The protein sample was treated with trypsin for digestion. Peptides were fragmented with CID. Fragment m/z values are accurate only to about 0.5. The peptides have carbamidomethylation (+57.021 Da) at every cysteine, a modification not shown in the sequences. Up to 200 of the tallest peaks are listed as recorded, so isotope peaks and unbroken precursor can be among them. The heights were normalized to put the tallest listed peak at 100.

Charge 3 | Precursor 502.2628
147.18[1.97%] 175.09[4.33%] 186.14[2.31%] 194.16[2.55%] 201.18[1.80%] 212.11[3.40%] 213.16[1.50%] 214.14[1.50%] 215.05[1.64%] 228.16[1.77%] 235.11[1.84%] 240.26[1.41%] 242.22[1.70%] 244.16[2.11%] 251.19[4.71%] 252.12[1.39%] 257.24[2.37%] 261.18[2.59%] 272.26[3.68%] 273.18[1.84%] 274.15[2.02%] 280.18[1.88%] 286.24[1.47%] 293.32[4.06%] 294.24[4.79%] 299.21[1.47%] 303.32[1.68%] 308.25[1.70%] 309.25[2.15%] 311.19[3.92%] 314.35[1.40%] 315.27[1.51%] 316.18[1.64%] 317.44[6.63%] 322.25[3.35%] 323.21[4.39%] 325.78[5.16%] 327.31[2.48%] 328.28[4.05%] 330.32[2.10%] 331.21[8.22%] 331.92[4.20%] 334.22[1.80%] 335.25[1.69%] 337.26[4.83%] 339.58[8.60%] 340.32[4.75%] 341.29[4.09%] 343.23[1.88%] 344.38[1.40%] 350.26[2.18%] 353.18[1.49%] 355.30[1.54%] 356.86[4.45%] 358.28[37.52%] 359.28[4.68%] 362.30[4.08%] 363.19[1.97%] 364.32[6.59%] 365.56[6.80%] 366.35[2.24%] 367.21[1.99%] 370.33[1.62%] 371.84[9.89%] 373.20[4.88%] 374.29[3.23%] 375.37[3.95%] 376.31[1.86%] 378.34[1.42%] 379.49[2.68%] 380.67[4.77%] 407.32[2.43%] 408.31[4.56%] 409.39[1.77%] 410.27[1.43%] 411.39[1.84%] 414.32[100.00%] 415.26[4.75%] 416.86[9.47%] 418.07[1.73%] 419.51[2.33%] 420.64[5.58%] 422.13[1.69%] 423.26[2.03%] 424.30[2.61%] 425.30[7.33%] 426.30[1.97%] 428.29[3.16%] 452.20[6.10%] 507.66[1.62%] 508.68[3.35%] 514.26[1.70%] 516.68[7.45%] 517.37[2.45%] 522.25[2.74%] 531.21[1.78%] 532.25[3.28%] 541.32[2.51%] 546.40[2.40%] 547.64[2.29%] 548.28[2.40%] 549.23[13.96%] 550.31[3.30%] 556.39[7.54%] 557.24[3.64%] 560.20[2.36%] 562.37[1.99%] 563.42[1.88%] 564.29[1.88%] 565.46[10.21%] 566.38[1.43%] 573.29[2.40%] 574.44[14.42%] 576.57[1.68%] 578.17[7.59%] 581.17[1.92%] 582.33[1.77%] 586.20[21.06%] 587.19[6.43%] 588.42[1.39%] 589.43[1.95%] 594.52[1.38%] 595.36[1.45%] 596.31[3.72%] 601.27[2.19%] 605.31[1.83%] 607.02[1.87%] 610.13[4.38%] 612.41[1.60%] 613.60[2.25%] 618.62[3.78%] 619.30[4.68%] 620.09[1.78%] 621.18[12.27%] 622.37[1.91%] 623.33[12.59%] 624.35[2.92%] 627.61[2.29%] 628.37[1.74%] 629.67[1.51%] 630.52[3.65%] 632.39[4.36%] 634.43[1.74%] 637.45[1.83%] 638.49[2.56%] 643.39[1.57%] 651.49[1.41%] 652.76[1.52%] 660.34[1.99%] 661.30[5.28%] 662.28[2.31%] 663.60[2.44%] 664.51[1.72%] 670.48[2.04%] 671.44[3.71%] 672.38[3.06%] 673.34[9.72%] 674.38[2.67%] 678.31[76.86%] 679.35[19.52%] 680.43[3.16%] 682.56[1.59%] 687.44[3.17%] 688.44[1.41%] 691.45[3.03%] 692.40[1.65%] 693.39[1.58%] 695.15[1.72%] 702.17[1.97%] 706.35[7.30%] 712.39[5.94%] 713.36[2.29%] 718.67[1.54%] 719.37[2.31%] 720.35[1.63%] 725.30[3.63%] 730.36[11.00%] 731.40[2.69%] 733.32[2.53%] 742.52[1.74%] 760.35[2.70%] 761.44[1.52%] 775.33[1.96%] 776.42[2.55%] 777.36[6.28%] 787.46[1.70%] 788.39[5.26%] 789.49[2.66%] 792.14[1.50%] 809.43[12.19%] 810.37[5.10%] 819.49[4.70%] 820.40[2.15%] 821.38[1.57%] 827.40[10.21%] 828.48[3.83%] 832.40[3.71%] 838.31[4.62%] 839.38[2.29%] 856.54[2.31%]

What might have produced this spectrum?
1. LHLANEPGSLDPNK - 99%

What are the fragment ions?
251.19 b2, 261.18 y2, 339.58 b6++, 358.28 y3, 359.28 y3 isotope, 414.32 y8++, 416.86 b8++, 549.23 b5, 550.31 b5 isotope, 565.46 b11-H2O++, 574.44 b11++, 586.20 y5, 587.19 y5 isotope, 673.34 y6, 674.38 y6 isotope, 678.31 b6, 679.35 b6 isotope, 730.36 y7, 731.40 y7 isotope, 809.43 y8-H2O, 827.40 y8, 828.48 y8 isotope, 832.40 b8

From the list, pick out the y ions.
y2, y3, y5, y6, y7 and y8.